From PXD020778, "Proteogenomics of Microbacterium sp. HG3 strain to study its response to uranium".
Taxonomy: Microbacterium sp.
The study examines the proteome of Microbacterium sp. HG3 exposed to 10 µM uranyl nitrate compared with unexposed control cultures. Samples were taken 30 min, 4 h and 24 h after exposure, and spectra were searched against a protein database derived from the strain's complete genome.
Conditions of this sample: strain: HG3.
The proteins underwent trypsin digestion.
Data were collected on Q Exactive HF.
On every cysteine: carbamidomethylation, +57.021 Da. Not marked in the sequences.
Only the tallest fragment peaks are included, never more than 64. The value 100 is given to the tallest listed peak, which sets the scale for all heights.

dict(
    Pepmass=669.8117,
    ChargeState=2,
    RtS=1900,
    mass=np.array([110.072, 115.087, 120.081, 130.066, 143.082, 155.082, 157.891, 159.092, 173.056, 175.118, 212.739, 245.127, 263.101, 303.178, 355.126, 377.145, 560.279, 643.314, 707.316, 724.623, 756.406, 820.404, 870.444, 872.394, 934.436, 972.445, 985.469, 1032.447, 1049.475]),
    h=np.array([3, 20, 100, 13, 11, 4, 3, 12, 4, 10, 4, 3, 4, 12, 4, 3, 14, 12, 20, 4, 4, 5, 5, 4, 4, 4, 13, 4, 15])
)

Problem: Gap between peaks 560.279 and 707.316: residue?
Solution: gap=147.037; residue=methionine (M) with oxidation; residue mass=147.035

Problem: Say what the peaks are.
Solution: {"y1 +R": 175.12, "y2 +Q": 303.18, "y4 +QE": 560.28, "y5 +M(ox)": 707.32, "y6 +L": 820.40, "y7 +N": 934.44, "y8 +D": 1049.48, "b2 +AA": 143.08, "y5-CH4SO": 643.31, "y6-CH4SO": 756.41, "y7-CH4SO": 870.44, "y8-CH4SO": 985.47, "y8-NH3": 1032.45, "b9-CH4SO": 972.45, "a2": 115.09, "FD internal": 263.10, "FDN internal": 377.15, "imm F": 120.08}

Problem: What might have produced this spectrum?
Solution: AAFDNLM(ox)QEQR
P(correct): 0.99
Other candidates: none

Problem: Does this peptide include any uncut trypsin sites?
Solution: Zero.